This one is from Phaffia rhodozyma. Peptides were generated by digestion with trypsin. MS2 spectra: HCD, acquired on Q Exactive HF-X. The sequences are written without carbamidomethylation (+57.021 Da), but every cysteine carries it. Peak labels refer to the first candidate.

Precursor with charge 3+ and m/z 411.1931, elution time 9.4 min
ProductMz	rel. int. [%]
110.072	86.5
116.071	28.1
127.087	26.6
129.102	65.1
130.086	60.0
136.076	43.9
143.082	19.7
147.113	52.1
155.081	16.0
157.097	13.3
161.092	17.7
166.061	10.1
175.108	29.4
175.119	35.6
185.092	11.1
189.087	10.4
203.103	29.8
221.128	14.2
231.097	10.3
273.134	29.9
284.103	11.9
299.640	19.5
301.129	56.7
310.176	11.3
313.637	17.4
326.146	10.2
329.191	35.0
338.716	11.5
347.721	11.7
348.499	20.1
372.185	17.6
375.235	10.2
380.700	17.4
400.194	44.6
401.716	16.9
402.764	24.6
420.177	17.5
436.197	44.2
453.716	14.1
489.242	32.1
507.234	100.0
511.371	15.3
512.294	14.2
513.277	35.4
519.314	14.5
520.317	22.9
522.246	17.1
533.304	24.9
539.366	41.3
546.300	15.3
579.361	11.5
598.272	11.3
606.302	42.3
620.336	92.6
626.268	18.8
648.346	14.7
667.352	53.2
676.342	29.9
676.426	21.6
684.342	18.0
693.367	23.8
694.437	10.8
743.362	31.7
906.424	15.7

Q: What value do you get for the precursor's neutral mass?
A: The m/z less the proton mass (1.00728), all multiplied by 3, is 1230.557 Da.

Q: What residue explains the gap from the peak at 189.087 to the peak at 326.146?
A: The peaks are 137.059 apart, matching histidine (H) with residue mass 137.059.

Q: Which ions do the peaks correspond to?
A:
- 175.119: y1
- 436.197: y3
- 507.234: y4
- 606.302: y5
- 743.362: y6
- 372.185: y6(2+)
- 906.424: y7
- 453.716: y7(2+)
- 522.246: y8(2+)
- 348.499: y8(3+)
- 189.087: b2
- 326.146: b3
- 626.268: b5
- 313.637: b5(2+)
- 161.092: a2
- 598.272: a5
- 110.072: H immonium
- 136.076: Y immonium

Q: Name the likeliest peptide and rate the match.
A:
  STHYHVACTR (confidence 99%)